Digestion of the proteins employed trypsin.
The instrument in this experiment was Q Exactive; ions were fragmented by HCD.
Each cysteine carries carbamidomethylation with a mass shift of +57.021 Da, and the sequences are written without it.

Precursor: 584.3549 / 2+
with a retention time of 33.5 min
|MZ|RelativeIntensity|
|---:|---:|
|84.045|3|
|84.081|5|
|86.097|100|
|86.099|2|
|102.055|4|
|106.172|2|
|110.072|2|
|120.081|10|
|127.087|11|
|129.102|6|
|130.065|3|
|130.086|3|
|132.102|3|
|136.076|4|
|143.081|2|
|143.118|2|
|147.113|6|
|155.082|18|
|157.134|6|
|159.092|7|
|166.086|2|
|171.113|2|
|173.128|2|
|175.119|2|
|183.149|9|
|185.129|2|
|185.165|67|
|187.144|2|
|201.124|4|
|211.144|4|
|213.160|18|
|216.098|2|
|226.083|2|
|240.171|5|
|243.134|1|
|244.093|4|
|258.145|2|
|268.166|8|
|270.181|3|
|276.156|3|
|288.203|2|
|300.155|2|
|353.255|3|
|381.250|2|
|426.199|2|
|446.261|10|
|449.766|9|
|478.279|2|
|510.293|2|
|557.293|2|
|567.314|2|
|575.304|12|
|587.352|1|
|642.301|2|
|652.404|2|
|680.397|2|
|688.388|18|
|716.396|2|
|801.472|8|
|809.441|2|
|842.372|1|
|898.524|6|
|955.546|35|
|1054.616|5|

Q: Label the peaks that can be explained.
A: 147.113 is y1+ +K, 276.156 is y2+ +E, 446.261 is y4+ +GL, 575.304 is y5+ +E, 688.388 is y6+ +I, 801.472 is y7+ +I, 898.524 is y8+ +P, 449.766 is y8++, 955.546 is y9+ +G, 478.279 is y9++, 1054.616 is y10+ +V, 213.160 is b2+ +IV, 270.181 is b3+ +G, 129.102 is y1-H2O+, 130.086 is y1-NH3+, 258.145 is y2-H2O+, 557.293 is y5-H2O+, 185.165 is a2+, 127.087 is int(GP-CO), 143.118 is int(GL-CO), 155.082 is int(GP), 171.113 is int(GL), 183.149 is int(PI-CO), 211.144 is int(PI), 243.134 is int(IE), 268.166 is int(GPI), 300.155 is int(IEG), 381.250 is int(GPII), 510.293 is int(PIIEG), 84.045 is imm. E-H2O, 84.081 is imm. K-NH3, 86.097 is imm. L/I, 102.055 is imm. E

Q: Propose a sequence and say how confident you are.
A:
- IVGPIIEGLEK [0.99]

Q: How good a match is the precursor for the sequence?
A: Using the theoretical m/z of 584.3528, one obtains an error of +3.6 ppm.

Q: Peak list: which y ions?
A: y1, y2, y4, y5, y6, y7, y8, y9 and y10.

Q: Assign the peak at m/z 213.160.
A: You are looking at b2+ at m/z 213.160, which corresponds to the first 2 residues (IV), charge 1+.